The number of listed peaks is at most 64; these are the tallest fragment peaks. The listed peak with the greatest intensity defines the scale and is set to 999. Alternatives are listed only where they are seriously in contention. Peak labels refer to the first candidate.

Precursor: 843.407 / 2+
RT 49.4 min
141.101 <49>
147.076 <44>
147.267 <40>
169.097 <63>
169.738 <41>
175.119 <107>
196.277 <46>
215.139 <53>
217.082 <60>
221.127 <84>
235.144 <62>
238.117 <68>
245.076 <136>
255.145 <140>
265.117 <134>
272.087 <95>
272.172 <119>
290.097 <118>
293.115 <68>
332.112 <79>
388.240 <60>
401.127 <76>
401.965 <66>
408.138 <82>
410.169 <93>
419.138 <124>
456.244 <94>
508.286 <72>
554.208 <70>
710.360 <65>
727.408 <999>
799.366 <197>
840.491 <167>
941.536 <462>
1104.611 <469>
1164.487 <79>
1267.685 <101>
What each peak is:
* 727.408 = y7
* 1104.611 = y10
* 941.536 = y9
* 840.491 = y8
* 255.145 = y2-NH3
* 245.076 = int DE
* 265.117 = int YT
* 419.138 = b4
* 272.172 = y2
* 290.097 = b3
* 175.119 = y1
* 272.087 = b3-H2O
* 456.244 = int PASSI
* 408.138 = int DEY
* 401.127 = b4-H2O
* 293.115 = int EY
* 169.097 = int PA
* 217.082 = int DE-CO
* 215.139 = int TL
* 141.101 = int PA-CO
* 147.076 = a2
Peptide call: SSDEYYTLPASSIPR (99%)
Mods: none
Molecular formula: C74H112N18O27
Calculated monoisotopic mass: 1684.7944 Da
Backbone bonds with an ion: 8 of 14
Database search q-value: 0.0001
Species: Madurella mycetomatis
Observed mass: 1684.799 Da
Order taken from the database: S1-D3, P9-I13

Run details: organism=Madurella mycetomatis. The sample: strain: MM55; material: mycelia; treatment: iron limitation; time: 7 days; medium: iron-deplete yeast nitrogen base with glucose and glutamine, pH 6.5; extract: SDS lysate, FASP tryptic digest. The proteins were cleaved with trypsin. MS/MS on Q Exactive, fragmentation by HCD.